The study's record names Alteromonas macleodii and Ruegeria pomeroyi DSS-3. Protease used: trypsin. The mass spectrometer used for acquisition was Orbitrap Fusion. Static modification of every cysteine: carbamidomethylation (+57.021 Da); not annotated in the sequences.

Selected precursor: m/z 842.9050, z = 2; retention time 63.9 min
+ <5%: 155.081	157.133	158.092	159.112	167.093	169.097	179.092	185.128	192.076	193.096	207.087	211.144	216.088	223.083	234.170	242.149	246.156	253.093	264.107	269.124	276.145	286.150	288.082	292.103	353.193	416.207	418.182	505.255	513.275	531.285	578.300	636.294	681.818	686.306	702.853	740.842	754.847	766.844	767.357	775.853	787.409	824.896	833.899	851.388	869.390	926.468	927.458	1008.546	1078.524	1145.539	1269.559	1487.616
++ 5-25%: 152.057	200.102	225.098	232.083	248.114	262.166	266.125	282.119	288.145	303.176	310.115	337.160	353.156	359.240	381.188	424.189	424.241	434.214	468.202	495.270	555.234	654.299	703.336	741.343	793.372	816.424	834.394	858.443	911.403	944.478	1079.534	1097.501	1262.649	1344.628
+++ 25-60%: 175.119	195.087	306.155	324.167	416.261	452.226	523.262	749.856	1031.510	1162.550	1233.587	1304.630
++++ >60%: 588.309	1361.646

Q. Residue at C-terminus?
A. R (arginine).

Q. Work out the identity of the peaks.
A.
175.119 → y1 +R
303.176 → y2 +Q
416.261 → y3 +L
531.285 → y4 +D
588.309 → y5 +G
703.336 → y6 +D
816.424 → y7 +L
944.478 → y8 +Q
1031.510 → y9 +S
1162.550 → y10 +M
1233.587 → y11 +A
1304.630 → y12 +A
1361.646 → y13 +G
749.856 → y14++ +H
793.372 → y15++ +S
324.167 → b3 +VSH
381.188 → b4 +G
452.226 → b5 +A
523.262 → b6 +A
654.299 → b7 +M
869.390 → b9 +SQ
1097.501 → b11 +LD
1269.559 → b13 +GD
158.092 → y1-NH3
286.150 → y2-NH3
513.275 → y4-H2O
686.306 → y6-NH3
926.468 → y8-H2O
927.458 → y8-NH3
1344.628 → y13-NH3
169.097 → b2-H2O
306.155 → b3-H2O
434.214 → b5-H2O
505.255 → b6-H2O
636.294 → b7-H2O
851.388 → b9-H2O
159.112 → a2
353.193 → a4
495.270 → a6
833.899 → precursor-H2O++
834.394 → precursor-NH3++
167.093 → HG-CO internal
195.087 → HG internal
200.102 → GAA internal
207.087 → SH-H2O internal
225.098 → SH internal
242.149 → QL internal
264.107 → SHG-H2O internal
266.125 → HGA internal
282.119 → SHG internal
288.082 → DGD internal
337.160 → HGAA internal
353.156 → SHGA internal

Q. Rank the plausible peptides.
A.
#1 VSHGAAMSQLDGDLQR 0.99

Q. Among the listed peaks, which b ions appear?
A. b3, b4, b5, b6, b7, b9, b11 and b13.